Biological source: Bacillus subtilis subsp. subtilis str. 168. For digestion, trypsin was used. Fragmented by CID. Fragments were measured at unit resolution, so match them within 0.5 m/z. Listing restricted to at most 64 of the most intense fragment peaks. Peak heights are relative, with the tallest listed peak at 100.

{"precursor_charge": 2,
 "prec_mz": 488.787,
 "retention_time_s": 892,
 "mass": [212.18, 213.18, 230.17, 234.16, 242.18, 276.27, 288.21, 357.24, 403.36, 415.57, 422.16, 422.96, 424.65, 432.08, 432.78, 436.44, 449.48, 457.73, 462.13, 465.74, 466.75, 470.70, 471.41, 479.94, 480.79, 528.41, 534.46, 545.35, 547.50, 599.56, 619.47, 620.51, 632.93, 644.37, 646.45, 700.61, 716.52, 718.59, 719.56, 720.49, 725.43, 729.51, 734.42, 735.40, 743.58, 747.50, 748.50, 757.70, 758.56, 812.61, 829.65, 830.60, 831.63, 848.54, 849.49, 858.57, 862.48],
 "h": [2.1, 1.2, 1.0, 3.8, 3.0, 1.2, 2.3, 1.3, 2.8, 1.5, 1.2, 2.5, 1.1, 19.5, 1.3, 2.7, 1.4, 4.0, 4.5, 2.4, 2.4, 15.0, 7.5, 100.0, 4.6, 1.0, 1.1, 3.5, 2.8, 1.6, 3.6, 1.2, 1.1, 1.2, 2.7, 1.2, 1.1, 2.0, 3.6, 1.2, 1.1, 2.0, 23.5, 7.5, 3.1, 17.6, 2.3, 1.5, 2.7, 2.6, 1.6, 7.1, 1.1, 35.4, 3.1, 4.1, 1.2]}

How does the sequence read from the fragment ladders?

The precursor ion (m/z 488.787, charge 2+) has a neutral mass of 975.559 Da.

Starting from water plus a proton (19.018), the y series reads from the C-terminus:
y2 234.16: +215.14 = perhaps K/Q + S, or N + T (order unknown)
y4 432.08: +197.92 = perhaps P + T, or V + V (order unknown)
y5 547.50: +115.42 = D
y6 646.45: +98.95 = V
y7 747.50: +101.05 = T
y8 848.54: +101.04 = T
Between the last y ion and the whole peptide (MH+): 128.03 = K/Q

b fragments, read from the N-terminus, starting with one proton (1.007):
b(n) 545.35: +544.34 = a gap, not read here
b(n) 743.58: +198.23 = perhaps P + T, or V + V (order unknown)
From the final b ion to the full peptide (MH+, water subtracted): 214.98 = perhaps K/Q + S, or N + T (order unknown)

Result: (K/Q)TTVD(198.23 Da)(215.14 Da), incomplete where a mass is shown.

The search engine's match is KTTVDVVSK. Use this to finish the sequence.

The gap of 198.23 is VV, calculated 198.137.
The gap of 215.14 is SK, calculated 215.127.
Total: 975.560 Da calculated, 975.559 Da from the precursor.

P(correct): 0.99
Annotation: 234.16 is y(2); 432.08 is y(4); 547.50 is y(5); 646.45 is y(6); 747.50 is y(7); 848.54 is y(8); 545.35 is b(5); 743.58 is b(7); 729.51 is y(7)-H2O; 212.18 is b(2)-H2O; 812.61 is b(8)-H2O; 479.94 is precursor-H2O^2+; 748.50 is y(7) M+1; 849.49 is y(8) M+1